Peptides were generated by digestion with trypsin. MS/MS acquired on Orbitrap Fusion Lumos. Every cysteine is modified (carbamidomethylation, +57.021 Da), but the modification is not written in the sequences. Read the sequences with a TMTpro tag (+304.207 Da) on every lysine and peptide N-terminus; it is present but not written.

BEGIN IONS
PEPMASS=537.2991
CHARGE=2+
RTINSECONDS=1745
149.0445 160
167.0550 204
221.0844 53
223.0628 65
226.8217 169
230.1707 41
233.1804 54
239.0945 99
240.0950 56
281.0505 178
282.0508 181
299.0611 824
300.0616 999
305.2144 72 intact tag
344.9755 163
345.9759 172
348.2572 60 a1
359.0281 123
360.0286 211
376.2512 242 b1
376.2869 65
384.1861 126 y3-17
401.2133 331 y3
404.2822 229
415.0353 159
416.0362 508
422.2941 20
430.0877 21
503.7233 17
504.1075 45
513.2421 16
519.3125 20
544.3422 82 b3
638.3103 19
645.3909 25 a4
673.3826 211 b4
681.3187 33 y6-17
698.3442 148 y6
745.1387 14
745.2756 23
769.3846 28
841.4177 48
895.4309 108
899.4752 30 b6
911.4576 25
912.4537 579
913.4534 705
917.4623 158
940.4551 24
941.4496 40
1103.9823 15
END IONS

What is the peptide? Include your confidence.
APAEPQ[+0.9840]R
Chance of being right: 95%

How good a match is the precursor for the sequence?
Compared with the calculated m/z (537.2992), the error amounts to -0.1 ppm.

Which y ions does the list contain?
y3 and y6.

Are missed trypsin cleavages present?
Count: 0.

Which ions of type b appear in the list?
b1, b3, b4 and b6.